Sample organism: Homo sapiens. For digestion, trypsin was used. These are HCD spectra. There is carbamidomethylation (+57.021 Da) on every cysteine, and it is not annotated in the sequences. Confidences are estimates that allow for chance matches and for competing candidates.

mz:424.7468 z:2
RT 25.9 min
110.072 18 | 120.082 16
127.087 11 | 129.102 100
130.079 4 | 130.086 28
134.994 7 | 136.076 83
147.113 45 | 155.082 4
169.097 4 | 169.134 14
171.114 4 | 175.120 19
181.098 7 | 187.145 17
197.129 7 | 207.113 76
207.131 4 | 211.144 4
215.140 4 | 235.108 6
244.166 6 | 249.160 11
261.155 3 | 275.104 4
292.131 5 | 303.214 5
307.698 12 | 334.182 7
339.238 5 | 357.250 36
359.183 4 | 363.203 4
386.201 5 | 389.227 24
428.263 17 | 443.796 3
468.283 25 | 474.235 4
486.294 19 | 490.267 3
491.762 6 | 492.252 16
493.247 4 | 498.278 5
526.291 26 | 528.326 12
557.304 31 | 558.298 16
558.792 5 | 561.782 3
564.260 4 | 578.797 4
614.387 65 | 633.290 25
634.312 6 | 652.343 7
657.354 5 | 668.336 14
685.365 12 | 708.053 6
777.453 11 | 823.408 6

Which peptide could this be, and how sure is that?
AYKEPLK
Estimated confidence: 0.98

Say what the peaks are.
y1-H2O 129.102, y1-NH3 130.086, imm Y 136.076, y1 147.113, a2 207.113, int. PL 211.144, b2 235.108, y5^2 307.698, y3-H2O 339.238, y3 357.250, b3 363.203, y6^2 389.227, y4-H2O 468.283, b4-H2O 474.235, y4 486.294, b4 492.252, y5 614.387, b6-NH3 685.365, y6 777.453

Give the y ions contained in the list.
y1, y3, y4, y5 and y6.